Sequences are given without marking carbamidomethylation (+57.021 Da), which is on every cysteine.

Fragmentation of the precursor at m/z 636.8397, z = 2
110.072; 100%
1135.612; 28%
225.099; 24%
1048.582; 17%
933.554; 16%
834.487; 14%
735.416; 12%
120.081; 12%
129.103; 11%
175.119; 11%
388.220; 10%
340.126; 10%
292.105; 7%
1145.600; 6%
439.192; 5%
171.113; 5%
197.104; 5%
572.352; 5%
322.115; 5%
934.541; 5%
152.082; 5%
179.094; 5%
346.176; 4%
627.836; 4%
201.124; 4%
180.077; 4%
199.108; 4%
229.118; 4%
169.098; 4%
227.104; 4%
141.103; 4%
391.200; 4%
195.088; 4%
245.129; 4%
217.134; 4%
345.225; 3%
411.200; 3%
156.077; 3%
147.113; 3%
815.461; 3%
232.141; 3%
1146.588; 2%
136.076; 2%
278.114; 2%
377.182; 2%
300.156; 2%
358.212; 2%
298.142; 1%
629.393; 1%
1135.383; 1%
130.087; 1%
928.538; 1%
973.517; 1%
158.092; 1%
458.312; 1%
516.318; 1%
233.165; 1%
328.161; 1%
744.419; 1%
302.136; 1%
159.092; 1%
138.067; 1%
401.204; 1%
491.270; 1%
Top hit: HSDVVYNLIGR - 99%
Calculated mass: 1271.6622 Da
Explained intensity: 68%
Cleavages seen: 10 of 10
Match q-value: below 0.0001
Species: Neurospora crassa
Order taken from the database: none
Annotated peaks: immonium H at 110.072 | immonium Y at 136.076 | y_1-17 at 158.092 | int. IG at 171.113 | y_1 at 175.119 | a_2 at 197.104 | b_2 at 225.099 | y_2 at 232.141 | int. YN at 278.114 | int. SDV at 302.136 | b_3-18 at 322.115 | b_3 at 340.126 | y_3 at 345.225 | int. VYN at 377.182 | int. YNL at 391.200 | int. SDVV at 401.204 | a_4 at 411.200 | b_4 at 439.192 | y_4 at 458.312 | y_5 at 572.352 | parent-18^2 at 627.836 | y_6 at 735.416 | y_7 at 834.487 | y_8 at 933.554 | y_9 at 1048.582 | y_10 at 1135.612

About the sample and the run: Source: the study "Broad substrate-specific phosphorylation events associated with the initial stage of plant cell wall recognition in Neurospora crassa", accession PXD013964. Sample source (organism): Neurospora crassa. Experimental condition: strain: FGSC 2489; genotype: wild type; medium: Vogel's salts, pre-grown on 2% sucrose; treatment: D-xylose; dose: 2 mM; time: 2 minute. For digestion, trypsin was used. Instrument: Q Exactive.